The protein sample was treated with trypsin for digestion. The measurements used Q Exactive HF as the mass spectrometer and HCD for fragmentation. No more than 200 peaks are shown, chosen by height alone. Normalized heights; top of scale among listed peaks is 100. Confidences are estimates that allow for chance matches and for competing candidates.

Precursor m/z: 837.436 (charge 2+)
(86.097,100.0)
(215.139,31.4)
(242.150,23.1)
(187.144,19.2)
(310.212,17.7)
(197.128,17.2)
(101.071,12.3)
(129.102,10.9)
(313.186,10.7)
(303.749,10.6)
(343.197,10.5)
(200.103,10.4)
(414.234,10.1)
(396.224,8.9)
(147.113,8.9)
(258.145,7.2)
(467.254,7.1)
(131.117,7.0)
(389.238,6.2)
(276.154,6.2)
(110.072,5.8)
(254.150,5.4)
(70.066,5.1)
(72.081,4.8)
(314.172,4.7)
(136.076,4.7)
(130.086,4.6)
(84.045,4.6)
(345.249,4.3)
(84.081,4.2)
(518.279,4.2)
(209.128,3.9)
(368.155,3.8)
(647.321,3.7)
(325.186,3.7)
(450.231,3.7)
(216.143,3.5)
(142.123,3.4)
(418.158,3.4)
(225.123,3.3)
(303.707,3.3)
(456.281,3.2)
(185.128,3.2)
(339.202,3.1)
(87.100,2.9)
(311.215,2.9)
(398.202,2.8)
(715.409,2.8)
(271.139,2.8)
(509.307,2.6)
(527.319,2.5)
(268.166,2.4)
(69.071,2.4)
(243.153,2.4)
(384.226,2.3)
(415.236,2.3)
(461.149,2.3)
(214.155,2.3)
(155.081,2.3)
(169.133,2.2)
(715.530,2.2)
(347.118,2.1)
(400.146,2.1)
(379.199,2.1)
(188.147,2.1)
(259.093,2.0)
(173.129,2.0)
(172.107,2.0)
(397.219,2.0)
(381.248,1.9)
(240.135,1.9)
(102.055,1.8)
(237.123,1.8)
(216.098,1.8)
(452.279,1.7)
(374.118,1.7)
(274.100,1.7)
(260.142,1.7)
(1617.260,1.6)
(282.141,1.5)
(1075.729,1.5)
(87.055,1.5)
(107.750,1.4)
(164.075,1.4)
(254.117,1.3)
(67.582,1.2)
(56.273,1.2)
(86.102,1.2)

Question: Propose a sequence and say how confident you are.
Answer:
#1 ITIQAAGGLSDEEIEK | 0.99

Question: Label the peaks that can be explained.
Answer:
- y1, 147.113
- y2, 276.154
- y3, 389.238
- y4, 518.279
- y5, 647.321
- b2, 215.139
- b4, 456.281
- b5, 527.319
- y1-H2O, 129.102
- y1-NH3, 130.086
- y2-H2O, 258.145
- b2-H2O, 197.128
- b3-H2O, 310.212
- b5-H2O, 509.307
- a2, 187.144
- int(QA-CO), 172.107
- int(QA), 200.103
- int(IQ-CO), 214.155
- int(IQ), 242.150
- int(EE), 259.093
- int(QAA), 271.139
- int(IQA), 313.186
- int(TIQ-H2O), 325.186
- int(TIQ), 343.197
- int(DEE), 374.118
- int(IQAA), 384.226
- int(TIQA), 414.234
- int(SDEE), 461.149
- imm. E-H2O, 84.045
- imm. K-NH3, 84.081
- imm. L/I, 86.097
- imm. Q, 101.071
- imm. E, 102.055
- imm. L/I+i, 87.100
- a2+i, 188.147
- b2+i, 216.143
- int(IQ)+i, 243.153
- b3-H2O+i, 311.215
- int(TIQA)+i, 415.236

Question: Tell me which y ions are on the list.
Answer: y1, y2, y3, y4 and y5.

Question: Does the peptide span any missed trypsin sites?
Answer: Zero missed sites.

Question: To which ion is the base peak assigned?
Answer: The peak at m/z 86.097 belongs to imm. L/I, i.e. the immonium ion of leucine or isoleucine.

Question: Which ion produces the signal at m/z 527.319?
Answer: That peak, m/z 527.319, is b5: the first 5 residues (ITIQA), charge 1+.